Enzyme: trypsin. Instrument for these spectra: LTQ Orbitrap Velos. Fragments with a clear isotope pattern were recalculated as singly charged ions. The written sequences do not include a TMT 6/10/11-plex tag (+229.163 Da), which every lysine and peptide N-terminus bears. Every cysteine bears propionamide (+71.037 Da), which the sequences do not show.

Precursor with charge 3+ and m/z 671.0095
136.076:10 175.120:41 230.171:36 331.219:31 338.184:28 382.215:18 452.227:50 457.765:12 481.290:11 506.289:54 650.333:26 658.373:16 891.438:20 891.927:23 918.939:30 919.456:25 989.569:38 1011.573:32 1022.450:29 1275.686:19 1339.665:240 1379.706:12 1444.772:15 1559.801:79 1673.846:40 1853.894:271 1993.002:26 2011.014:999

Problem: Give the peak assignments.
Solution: 175.120 is y1 +R, 338.184 is y2 +Y, 452.227 is y3 +N, 1022.450 is y8, 1379.706 is y9 +K, 989.569 is b5, 658.373 is b8++ +PTQ, 1444.772 is b9 +E, 1559.801 is b10 +N(deam), 1673.846 is b11 +N, 2011.014 is prec, 136.076 is imm Y, 230.171 is cleaved tag

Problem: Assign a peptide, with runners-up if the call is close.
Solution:
- GSEEKPTQEN(deam)NYR (98%)